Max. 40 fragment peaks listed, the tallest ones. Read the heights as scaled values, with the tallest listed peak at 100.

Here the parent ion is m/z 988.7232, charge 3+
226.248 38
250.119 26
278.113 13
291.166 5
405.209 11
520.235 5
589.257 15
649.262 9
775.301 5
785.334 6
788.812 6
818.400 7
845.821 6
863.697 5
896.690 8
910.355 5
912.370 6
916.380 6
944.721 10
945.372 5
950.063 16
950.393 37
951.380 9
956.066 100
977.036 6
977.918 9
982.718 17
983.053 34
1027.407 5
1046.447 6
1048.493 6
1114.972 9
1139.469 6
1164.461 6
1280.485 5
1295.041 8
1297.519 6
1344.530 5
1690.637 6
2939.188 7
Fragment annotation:
291.166  y3
405.209  y4
520.235  y5
916.380  y8
278.113  b2
775.301  b7
1297.519  b13
649.262  b13(2+)
1690.637  b16
845.821  b16(2+)
1139.469  b21(2+)
1280.485  b23(2+)
589.257  y6-H3PO4
818.400  y8-H3PO4
1027.407  y9-H2O
1048.493  y10-H3PO4
785.334  y14-H3PO4(2+)
977.918  y19-H3PO4(2+)
1046.447  y20-H3PO4(2+)
1114.972  y21-H3PO4(2+)
1295.041  y25-H3PO4(2+)
250.119  a2
956.066  p-H3PO4(3+)
982.718  p-H2O(3+)
983.053  p-NH3(3+)
Sequence: NYSGTDHHGAAADYDDQTETKS(+79.97)DNGSK 85%; else anything else 15%
Molecular formula: C116H171N36O54P | Monoisotopic mass: 2963.1479 Da | Precursor error: -0.0 ppm | Intensity explained: 66% | Bond coverage: 9 of 26 | Measured neutral mass: 2963.148 Da

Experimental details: The material is from Arabidopsis thaliana. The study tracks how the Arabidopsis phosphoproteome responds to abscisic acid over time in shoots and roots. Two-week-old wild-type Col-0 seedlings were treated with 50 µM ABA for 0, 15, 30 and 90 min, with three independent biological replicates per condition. Recorded for this sample: strain: Col-0; genotype: wild type; material: shoot; treatment: abscisic acid (ABA); dose: 50 µM; time: 90 min; extract: phosphopeptide enrichment (HAMMOC). Digestion enzyme: trypsin. Precursors were fragmented using HCD; instrument: Q Exactive.